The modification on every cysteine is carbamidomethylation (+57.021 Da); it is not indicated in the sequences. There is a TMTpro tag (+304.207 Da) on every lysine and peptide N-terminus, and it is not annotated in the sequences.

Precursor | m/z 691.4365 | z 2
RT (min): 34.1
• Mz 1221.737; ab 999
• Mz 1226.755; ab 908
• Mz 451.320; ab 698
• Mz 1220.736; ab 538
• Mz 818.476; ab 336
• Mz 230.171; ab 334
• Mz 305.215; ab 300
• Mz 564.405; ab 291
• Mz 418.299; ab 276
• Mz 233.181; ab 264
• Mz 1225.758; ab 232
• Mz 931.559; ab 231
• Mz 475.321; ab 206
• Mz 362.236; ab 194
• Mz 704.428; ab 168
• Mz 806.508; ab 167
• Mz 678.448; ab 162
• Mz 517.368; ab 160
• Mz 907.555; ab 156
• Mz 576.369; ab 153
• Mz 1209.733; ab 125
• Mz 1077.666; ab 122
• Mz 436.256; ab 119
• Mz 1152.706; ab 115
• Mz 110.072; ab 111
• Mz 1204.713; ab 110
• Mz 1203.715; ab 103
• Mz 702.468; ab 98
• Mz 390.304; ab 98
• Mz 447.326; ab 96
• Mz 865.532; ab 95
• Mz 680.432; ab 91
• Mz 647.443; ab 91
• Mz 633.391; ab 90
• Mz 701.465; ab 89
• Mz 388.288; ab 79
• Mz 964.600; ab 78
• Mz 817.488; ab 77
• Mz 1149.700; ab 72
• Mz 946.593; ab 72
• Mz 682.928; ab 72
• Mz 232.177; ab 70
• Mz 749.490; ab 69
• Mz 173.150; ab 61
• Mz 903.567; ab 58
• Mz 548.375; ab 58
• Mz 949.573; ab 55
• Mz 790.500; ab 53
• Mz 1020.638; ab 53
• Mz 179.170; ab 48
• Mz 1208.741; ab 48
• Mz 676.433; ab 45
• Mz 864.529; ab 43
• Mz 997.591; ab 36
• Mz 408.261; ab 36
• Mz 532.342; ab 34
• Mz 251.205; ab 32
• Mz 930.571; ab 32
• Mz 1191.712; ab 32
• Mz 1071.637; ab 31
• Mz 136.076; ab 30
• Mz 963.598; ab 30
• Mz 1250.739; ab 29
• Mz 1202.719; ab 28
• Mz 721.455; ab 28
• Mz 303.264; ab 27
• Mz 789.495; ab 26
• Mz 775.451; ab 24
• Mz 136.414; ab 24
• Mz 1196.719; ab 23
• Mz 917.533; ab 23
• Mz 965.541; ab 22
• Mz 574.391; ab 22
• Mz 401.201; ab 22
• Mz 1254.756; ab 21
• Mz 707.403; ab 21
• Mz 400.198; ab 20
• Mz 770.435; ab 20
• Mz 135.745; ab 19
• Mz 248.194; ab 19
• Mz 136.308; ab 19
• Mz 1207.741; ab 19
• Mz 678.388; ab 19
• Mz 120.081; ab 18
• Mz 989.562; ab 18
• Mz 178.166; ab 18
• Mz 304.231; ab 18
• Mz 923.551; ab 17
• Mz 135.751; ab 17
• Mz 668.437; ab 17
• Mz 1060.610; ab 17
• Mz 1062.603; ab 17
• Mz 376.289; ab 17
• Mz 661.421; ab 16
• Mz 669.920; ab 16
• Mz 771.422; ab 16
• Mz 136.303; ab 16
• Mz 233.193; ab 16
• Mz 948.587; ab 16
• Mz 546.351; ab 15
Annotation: 451.320 = y1+ +K, 564.405 = y2+ +I, 678.448 = y3+ +N, 749.490 = y4+ +A, 806.508 = y5+ +G, 907.555 = y6+ +T, 1020.638 = y7+ +L, 362.236 = b1+ +G, 475.321 = b2+ +L, 576.369 = b3+ +T, 633.391 = b4+ +G, 704.428 = b5+ +A, 818.476 = b6+ +N, 931.559 = b7+ +I, 661.421 = y3-NH3+, 447.326 = a2+, 548.375 = a3+, 676.433 = a5+, 682.928 = precursor-NH3++, 305.215 = tag ion
Possible sequences: {"GLTGANIK": "possible", "GLTGANLK": "possible"}
Mass alone cannot separate the I and L versions.

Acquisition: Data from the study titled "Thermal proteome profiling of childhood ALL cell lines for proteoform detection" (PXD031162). The sample originates from Homo sapiens. Experimental condition: material: cells; health: childhood B cell precursor acute lymphoblastic leukemia; extract: soluble protein after heat treatment; fraction: 57. The sample was digested using trypsin. Fragmentation by HCD; spectra measured on Q Exactive HF.